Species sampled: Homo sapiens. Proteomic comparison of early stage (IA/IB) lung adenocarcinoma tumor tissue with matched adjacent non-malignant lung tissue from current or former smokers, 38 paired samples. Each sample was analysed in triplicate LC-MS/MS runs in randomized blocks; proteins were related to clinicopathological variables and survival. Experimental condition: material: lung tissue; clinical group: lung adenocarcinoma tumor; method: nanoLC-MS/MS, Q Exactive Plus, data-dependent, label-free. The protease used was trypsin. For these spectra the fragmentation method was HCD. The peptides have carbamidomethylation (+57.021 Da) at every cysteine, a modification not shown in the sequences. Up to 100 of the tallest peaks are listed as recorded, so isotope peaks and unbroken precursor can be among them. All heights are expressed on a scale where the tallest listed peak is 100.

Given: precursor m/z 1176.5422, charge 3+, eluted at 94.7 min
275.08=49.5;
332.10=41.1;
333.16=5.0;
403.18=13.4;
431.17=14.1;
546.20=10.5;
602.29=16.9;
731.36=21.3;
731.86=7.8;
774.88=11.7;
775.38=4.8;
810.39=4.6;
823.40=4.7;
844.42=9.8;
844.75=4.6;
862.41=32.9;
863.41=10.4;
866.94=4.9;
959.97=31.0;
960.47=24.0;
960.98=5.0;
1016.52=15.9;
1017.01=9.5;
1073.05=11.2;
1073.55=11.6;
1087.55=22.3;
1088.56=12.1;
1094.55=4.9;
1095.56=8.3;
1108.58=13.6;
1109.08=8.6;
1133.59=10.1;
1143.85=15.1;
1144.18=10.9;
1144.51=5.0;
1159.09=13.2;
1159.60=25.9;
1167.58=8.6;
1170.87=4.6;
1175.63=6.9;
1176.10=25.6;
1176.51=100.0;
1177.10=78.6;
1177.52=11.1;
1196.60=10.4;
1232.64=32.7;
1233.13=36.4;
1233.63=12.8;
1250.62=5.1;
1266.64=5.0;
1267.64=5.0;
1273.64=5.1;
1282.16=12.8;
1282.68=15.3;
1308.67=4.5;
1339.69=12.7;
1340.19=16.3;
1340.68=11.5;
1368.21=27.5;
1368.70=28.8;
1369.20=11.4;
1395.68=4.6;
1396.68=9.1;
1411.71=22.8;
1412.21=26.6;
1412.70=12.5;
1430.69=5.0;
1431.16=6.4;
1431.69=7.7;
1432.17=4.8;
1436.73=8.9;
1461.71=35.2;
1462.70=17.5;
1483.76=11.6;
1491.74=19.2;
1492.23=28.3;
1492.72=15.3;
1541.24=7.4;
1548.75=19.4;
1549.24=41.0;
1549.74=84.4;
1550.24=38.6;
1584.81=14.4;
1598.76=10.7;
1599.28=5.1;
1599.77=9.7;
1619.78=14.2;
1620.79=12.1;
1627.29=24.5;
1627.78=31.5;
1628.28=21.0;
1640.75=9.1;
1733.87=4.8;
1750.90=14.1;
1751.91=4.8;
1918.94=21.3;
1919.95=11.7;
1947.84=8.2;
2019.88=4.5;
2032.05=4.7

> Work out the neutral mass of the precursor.
The value is 3526.605 Da, the product of (m/z − 1.00728) and 3.

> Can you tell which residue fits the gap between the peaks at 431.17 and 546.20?
The distance between the peaks is 115.03, which fits the residue mass of asparagine (N) with deamidation, 115.03.

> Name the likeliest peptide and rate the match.
1) NCGVN[Deamidated]CSGDVFTALIGEIASPNYPKPYPENSR (secure, 99%)

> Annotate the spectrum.
y28++ isotope = 1549.74, b2 = 275.08, b3 = 332.10, y28++ = 1549.24, y28++ 2nd isotope = 1550.24, y22++ isotope = 1233.13, y12 = 1461.71, y7 = 862.41, y22++ = 1232.64, y30++ isotope = 1627.78, y17++ = 959.97, y25++ isotope = 1368.70, y27++ isotope = 1492.23, y25++ = 1368.21, y26++ isotope = 1412.21, y21++ isotope = 1159.60, y30++ = 1627.29, y17++ isotope = 960.47, y26++ = 1411.71, y9 = 1087.55, y12++ = 731.36, y17 = 1918.94, y30++ 2nd isotope = 1628.28, y13 = 1548.75, y27++ = 1491.74, y12 isotope = 1462.70, y5 = 602.29, y24++ isotope = 1340.19, y18++ = 1016.52, y27++ 2nd isotope = 1492.72, y14 = 1619.78, b4 = 431.17, y20++ = 1108.58, a4 = 403.18, y21++ = 1159.09, y23++ = 1282.16, y22++ 2nd isotope = 1233.63, y24++ = 1339.69, y26++ 2nd isotope = 1412.70, y9 isotope = 1088.56, y14 isotope = 1620.79, y13++ = 774.88, y17 isotope = 1919.95, y19++ isotope = 1073.55, y24++ 2nd isotope = 1340.68, y25++ 2nd isotope = 1369.20, y19++ = 1073.05, y29++ = 1598.76, b5 = 546.20, y7 isotope = 863.41, y29++ 2nd isotope = 1599.77, y18++ isotope = 1017.01, y20++ isotope = 1109.08, y12++ isotope = 731.86, y23-NH3++ = 1273.64, y29++ isotope = 1599.28, y10 = 1250.62, y17++ 2nd isotope = 960.98, y15++ = 866.94, y13++ isotope = 775.38, y18 = 2032.05, parent-NH3+++ = 1170.87, y14++ = 810.39

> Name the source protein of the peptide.
Complement C1s subcomponent (C1S, P09871), residues 170 to 201.

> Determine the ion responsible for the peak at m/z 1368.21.
That peak, m/z 1368.21, is y25++: the last 25 residues (GDVFTALIGEIASPNYPKPYPENSR), charge 2+.

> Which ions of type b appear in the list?
b2, b3, b4 and b5.

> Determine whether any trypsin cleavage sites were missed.
None.